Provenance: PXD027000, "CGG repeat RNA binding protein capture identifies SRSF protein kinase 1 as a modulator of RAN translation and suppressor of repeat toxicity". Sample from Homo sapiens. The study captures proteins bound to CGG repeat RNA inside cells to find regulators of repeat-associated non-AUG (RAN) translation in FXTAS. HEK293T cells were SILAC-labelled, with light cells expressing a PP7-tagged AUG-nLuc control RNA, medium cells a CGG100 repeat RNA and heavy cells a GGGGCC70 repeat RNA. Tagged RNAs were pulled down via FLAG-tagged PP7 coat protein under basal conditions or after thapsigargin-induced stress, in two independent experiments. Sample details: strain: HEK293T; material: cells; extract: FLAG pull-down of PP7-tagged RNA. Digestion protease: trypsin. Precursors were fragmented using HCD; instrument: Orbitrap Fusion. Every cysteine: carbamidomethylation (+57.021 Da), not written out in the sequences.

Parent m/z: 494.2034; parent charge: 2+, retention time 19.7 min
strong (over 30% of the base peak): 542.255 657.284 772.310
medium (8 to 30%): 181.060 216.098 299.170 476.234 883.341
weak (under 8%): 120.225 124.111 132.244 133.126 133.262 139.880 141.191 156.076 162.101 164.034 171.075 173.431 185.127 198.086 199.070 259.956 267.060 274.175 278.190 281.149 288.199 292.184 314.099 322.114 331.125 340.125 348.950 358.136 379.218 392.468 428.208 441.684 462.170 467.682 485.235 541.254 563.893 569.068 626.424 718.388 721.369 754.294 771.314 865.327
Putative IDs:
1) SQDDGGENR[+10.0083], almost certain
Modifications: a heavy SILAC label on R9; Theoretical neutral mass: 986.3929 Da; Intensity explained: 70%; Cleavages seen: 7 of 8; Source protein: RNA-binding protein 10 (RBM10, P98175); Order taken from the database: S1-Q2
Peaks accounted for:
* 185.127 = y1+
* 198.086 = b2-H2O+
* 199.070 = b2-NH3+
* 216.098 = b2+
* 299.170 = y2+
* 314.099 = b3-NH3+
* 331.125 = b3+
* 358.136 = internal-GGEN
* 428.208 = y3+
* 441.684 = y8-H2O++
* 485.235 = y4+
* 542.255 = y5+
* 657.284 = y6+
* 754.294 = y7-H2O+
* 772.310 = y7+
* 883.341 = y8-NH3+